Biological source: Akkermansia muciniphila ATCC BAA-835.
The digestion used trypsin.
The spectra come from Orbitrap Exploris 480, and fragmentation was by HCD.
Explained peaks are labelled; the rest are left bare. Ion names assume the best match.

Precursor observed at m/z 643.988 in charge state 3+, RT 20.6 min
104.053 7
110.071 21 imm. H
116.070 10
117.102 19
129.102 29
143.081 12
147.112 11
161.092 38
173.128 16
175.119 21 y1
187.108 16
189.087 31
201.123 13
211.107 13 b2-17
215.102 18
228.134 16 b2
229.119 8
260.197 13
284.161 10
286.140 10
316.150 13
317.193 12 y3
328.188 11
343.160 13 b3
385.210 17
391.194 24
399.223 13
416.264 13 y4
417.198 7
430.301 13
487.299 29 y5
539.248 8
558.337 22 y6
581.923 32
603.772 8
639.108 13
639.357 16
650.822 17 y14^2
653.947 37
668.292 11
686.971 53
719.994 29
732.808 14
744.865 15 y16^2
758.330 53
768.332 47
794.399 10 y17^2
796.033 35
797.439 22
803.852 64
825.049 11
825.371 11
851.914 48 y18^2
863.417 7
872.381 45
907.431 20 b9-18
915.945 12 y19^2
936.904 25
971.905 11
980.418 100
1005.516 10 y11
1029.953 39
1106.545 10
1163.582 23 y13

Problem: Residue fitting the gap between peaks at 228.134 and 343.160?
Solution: Observed difference: 115.026. Matching residue: aspartate (D). Residue mass: 115.027.

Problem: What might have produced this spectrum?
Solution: VQDVSTHGTGCSLSAAVAAR
ID confidence: very strong